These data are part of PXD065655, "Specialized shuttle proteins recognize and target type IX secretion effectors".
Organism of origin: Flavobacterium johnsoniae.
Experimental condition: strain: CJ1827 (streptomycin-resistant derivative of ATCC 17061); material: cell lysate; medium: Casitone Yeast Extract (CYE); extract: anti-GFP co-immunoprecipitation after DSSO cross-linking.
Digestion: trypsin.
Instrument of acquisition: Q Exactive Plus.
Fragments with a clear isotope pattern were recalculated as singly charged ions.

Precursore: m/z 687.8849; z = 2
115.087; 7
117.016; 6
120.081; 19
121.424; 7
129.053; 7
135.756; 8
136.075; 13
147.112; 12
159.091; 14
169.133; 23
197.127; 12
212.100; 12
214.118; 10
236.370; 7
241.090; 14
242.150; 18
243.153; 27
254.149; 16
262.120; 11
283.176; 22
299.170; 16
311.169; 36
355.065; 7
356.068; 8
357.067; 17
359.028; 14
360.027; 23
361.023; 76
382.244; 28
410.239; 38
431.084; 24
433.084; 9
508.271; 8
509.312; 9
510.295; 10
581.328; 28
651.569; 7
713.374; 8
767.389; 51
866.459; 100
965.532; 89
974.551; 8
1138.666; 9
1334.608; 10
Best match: VGGPVVVADAYSLK, probability 99%
Molecular formula: C63H103N15O19; Precursor error: -0.2 ppm; Explained intensity: 57%; Bond coverage: 8 of 13; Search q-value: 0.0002; Measured neutral mass: 1373.755 Da
Annotation:
* 136.075 = Y immonium
* 147.112 = y1
* 169.133 = internal-PV-CO
* 197.127 = internal-PV
* 212.100 = internal-GGP
* 214.118 = b3
* 254.149 = internal-GPV
* 283.176 = a4
* 311.169 = b4
* 382.244 = a5
* 410.239 = b5
* 509.312 = b6
* 510.295 = y4
* 581.328 = y5
* 767.389 = y7
* 866.459 = y8
* 965.532 = y9